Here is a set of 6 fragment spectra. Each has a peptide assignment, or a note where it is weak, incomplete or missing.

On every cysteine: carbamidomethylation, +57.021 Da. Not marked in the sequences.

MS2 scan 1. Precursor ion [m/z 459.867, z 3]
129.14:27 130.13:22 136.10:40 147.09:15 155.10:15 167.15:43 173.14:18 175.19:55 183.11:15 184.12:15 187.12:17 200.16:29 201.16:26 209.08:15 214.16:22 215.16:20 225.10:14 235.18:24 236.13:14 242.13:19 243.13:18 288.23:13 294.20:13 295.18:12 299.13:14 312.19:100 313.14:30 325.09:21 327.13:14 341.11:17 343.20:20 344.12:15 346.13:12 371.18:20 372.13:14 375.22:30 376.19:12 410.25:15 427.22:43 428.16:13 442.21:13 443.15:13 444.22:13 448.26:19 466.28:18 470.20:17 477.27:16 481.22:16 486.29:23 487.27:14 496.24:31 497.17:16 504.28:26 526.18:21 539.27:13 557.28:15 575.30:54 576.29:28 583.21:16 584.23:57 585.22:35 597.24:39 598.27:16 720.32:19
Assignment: LDAVAS[Phospho]AGFGM[Oxidation]SR
ID confidence: 0.30
Annotation: y1 = 175.19, y11(2+) = 575.30, p-H3PO4(3+) = 427.22, y7(2+) or a4 = 371.18, y4 = 466.28, b5 = 470.20

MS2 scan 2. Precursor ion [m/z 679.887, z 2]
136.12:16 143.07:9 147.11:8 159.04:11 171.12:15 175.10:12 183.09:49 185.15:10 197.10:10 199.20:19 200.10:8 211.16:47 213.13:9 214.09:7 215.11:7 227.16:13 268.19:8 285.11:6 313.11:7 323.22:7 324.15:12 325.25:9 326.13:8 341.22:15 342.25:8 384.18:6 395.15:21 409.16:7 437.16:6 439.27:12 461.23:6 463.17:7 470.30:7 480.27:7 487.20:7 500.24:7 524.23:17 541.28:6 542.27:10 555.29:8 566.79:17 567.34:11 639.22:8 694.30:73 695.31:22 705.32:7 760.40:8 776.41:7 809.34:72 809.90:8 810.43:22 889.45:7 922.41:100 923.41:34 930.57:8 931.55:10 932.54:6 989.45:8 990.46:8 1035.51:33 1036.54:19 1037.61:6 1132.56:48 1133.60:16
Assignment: PEPLTLELYRK
ID confidence: 0.45
Annotation: y7 = 922.41, y9 = 1132.56, y7 isotope = 923.41, y8 = 1035.51, y8 isotope = 1036.54, y9(2+) = 566.79, imm(Y) = 136.12, y9 isotope = 1133.60, b2 = 227.16, b3 = 324.15, y1 = 147.11, a4 = 409.16, y2-H2O = 285.11, b4 = 437.16

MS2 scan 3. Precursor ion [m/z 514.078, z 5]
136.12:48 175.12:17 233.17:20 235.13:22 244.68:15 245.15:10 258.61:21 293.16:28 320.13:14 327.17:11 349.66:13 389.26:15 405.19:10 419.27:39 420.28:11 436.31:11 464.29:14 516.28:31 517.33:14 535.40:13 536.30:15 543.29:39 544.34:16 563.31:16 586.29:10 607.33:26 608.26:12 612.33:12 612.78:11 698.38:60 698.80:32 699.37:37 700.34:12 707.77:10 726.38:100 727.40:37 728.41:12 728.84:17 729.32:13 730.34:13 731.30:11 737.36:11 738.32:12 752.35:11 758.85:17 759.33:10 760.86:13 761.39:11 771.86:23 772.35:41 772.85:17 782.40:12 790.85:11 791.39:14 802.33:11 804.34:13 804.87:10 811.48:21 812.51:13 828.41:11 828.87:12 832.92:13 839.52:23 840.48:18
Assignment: no peptide assigned

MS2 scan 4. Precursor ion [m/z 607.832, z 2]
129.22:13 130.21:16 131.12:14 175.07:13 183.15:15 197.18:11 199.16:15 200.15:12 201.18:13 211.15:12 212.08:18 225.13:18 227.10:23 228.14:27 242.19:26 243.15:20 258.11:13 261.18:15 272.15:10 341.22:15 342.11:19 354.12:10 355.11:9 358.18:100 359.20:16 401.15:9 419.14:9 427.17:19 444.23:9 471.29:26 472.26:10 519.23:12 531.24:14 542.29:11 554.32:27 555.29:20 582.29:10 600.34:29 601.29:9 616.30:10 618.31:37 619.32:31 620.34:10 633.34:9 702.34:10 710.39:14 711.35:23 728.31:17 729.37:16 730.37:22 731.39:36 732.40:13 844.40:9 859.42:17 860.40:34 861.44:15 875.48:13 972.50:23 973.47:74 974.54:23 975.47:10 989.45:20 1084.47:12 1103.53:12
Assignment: IQLEAQENIR via the M+1 peak
ID confidence: 0.85
Annotation: b2 = 242.19, y8 = 972.50, y6 = 730.37, b2-NH3 = 225.13, y7 = 859.42, y4 = 531.24, y1 = 175.07

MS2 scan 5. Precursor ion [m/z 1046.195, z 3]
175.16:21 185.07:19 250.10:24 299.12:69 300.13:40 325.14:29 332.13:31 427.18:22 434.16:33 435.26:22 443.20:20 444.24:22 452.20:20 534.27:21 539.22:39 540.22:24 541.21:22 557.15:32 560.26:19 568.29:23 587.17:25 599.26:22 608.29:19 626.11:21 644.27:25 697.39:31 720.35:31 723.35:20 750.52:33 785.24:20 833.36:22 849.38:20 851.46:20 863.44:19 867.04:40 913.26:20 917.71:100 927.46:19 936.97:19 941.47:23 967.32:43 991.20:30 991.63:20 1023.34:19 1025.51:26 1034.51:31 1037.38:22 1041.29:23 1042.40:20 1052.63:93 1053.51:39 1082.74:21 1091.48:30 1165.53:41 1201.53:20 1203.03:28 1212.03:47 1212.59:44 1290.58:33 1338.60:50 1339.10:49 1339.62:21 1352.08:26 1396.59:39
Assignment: IANYPGVAGNISGNALLDEMREQAISFGTK
ID confidence: 0.90
Annotation: b3 = 299.12, y26(2+) = 1338.60, y23(2+) = 1212.03, y12 = 1396.59, y5 = 539.22, b25-H2O(2+) = 1290.58, b7-H2O = 697.39, y8-H2O = 833.36, b4-H2O = 444.24, b6-NH3 = 599.26, y8 = 851.46, y4 = 452.20, y7 = 723.35, b2 = 185.07

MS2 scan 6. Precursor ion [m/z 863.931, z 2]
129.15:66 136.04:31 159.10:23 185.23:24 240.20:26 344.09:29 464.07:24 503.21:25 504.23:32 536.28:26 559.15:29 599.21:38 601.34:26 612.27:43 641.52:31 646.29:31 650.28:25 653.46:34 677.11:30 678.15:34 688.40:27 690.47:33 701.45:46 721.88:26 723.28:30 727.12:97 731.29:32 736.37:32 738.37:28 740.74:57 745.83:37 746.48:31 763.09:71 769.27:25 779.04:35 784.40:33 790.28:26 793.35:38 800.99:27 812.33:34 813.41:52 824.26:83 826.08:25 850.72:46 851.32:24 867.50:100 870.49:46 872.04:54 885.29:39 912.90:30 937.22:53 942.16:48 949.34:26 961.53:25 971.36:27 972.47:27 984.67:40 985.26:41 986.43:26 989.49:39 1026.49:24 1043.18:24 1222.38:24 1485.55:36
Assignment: IKGEFYIIEENDEK
ID confidence: 0.30
Annotation: y6 = 763.09, y1-H2O = 129.15, y8 = 989.49, y12 = 1485.55, imm(Y) = 136.04, b6 = 738.37, y8-NH3 = 972.47, y8-H2O = 971.36, y10(2+) = 650.28, b10 = 1222.38, b7 = 851.32

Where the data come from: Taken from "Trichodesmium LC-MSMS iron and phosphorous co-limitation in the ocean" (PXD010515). The sample material stems from Trichodesmium erythraeum IMS101. The sample: strain: IMS101. The protease here was trypsin. Spectra from Orbitrap Fusion. Low-resolution MS/MS; allow 0.5 m/z on fragment masses.